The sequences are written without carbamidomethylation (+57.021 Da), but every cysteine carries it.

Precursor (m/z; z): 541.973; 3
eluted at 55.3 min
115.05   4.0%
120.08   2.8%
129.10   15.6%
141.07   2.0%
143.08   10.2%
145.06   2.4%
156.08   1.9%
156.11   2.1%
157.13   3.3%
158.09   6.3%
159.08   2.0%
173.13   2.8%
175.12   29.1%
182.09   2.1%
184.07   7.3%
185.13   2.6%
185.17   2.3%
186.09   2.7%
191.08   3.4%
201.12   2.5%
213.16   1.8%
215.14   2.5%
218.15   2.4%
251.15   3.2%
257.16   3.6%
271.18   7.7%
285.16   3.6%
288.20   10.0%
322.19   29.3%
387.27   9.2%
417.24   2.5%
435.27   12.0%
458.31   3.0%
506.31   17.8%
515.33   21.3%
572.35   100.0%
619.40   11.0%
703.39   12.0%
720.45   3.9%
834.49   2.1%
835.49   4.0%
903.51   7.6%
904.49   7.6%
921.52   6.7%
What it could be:
1. IAHIALTGGSMGGAVLR | 50%
2. LAHIALTGGSMGGAVLR | 50%
Leucine and isoleucine cannot be told apart here.
Assignments under the best match: 572.35 (y6); 322.19 (b3); 175.12 (y1); 515.33 (y5); 506.31 (b5); 703.39 (y7); 435.27 (b4); 619.40 (b6); 288.20 (y2); 387.27 (y3); 271.18 (y2-NH3); 903.51 (b10-H2O); 921.52 (b10); 158.09 (y1-NH3); 115.05 (int(GG)); 720.45 (b7); 285.16 (int(GGAV)); 157.13 (a2); 251.15 (int(HI)); 458.31 (y4); 186.09 (int(GGA)); 185.13 (b2); 215.14 (int(LT)); 145.06 (int(GS)); 185.17 (int(VL-CO)); 834.49 (b9); 159.08 (int(TG)); 141.07 (int(TG-H2O)); 213.16 (int(VL))

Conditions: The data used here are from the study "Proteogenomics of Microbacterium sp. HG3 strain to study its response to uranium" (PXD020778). Sample origin: Microbacterium sp. The proteins had been digested by trypsin. Which instrument? Q Exactive HF.